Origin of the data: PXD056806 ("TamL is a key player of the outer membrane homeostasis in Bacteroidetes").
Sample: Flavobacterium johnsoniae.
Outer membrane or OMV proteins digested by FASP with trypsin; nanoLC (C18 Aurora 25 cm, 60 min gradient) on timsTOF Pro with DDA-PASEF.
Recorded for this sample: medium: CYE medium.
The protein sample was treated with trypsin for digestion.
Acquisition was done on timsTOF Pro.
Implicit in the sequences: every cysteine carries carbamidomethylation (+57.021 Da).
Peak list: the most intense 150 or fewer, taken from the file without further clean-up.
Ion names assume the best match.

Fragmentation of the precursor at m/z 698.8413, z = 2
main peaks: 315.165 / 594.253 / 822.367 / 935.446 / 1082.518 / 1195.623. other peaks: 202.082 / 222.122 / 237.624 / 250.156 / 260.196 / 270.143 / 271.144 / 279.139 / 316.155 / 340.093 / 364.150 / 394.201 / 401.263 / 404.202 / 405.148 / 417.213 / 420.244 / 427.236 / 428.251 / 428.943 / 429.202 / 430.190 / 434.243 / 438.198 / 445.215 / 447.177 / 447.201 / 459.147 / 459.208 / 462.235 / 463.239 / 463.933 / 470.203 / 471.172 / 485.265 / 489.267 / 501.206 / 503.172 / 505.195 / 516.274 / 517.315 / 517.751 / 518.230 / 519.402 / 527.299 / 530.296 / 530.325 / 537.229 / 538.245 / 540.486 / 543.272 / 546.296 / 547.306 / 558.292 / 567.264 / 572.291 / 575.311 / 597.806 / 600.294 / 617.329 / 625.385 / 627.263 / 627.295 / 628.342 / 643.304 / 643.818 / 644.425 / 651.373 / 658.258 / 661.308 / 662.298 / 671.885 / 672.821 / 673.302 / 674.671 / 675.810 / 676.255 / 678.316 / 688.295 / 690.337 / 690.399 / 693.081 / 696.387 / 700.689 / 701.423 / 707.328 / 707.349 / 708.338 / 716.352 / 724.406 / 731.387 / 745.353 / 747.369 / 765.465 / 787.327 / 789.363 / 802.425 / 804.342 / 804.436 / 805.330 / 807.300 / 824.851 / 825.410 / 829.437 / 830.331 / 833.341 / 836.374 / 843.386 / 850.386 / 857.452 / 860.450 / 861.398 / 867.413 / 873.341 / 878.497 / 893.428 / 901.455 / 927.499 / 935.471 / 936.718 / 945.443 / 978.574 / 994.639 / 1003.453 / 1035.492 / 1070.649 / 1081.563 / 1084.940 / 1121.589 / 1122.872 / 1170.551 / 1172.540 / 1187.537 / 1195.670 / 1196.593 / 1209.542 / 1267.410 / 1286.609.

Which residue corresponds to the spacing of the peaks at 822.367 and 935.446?
The spacing comes out at 113.079. That corresponds to leucine or isoleucine (L/I), residue mass 113.084.

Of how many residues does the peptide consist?
12 residues in total.

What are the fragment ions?
ion	m/z
y7	822.367
y8	935.446
y9	1082.518
y5	594.253
b3	315.165
y10	1195.623
b5	575.311
b4	462.235
y6	707.349
b4-NH3	445.215
b5-NH3	558.292
b6	690.337
b8	860.450
b2	202.082
b9-NH3	1003.453
y7-H2O	804.342
y4	537.229
int IFID	489.267
a4	434.243
y7-NH3	805.330

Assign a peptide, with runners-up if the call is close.
SNIFIDLGCETK - 0.99

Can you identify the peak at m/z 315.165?
The signal at m/z 315.165 is annotated b3: the first 3 residues (SNI), charge 1+.

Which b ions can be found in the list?
b2, b3, b4, b5, b6 and b8.